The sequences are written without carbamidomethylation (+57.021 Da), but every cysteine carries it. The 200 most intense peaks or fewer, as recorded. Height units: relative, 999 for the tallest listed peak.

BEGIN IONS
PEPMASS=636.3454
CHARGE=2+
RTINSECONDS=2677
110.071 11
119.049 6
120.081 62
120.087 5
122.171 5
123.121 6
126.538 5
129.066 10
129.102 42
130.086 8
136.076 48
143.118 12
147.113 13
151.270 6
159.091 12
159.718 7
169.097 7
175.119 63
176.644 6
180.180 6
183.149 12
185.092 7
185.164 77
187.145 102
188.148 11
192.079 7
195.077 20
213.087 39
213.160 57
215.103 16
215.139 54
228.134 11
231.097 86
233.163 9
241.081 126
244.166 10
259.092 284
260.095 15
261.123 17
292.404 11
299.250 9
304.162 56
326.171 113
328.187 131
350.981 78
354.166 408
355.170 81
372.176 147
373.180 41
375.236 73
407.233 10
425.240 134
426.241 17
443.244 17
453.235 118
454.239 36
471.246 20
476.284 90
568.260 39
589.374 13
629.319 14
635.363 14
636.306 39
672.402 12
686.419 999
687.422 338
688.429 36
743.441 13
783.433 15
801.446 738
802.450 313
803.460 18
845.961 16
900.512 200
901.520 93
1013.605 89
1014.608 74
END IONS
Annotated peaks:
175.119 y1 +R
375.236 y3 +TV
476.284 y4 +T
589.374 y5 +L
686.419 y6 +P
801.446 y7 +D
900.512 y8 +V
1013.605 y9 +L
259.092 b2 +EE
372.176 b3 +L
471.246 b4 +V
783.433 y7-H2O
241.081 b2-H2O
354.166 b3-H2O
453.235 b4-H2O
568.260 b5-H2O
231.097 a2
185.092 internal DP-CO
185.164 internal LV-CO
187.145 internal LT-CO
213.087 internal DP
213.160 internal LV
215.103 internal VD
215.139 internal LT
326.171 internal DPL
328.187 internal LVD
425.240 internal LVDP
188.148 internal LT-CO 13C
260.095 b2 13C
355.170 b3-H2O 13C
373.180 b3 13C
426.241 internal LVDP 13C
454.239 b4-H2O 13C
687.422 y6 13C
688.429 y6 13C2
802.450 y7 13C
803.460 y7 13C2
901.520 y8 13C
1014.608 y9 13C
Possible peptides:
1. EELVDPLTTVR | 99%
PTMs: none | Elemental formula: C55H94N14O20 | Matched intensity: 89% | Measured neutral mass: 1270.676 Da | Residues whose order the peaks leave open: T9-V10

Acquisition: The biological source of the sample is Homo sapiens. Fragmentation was carried out by HCD.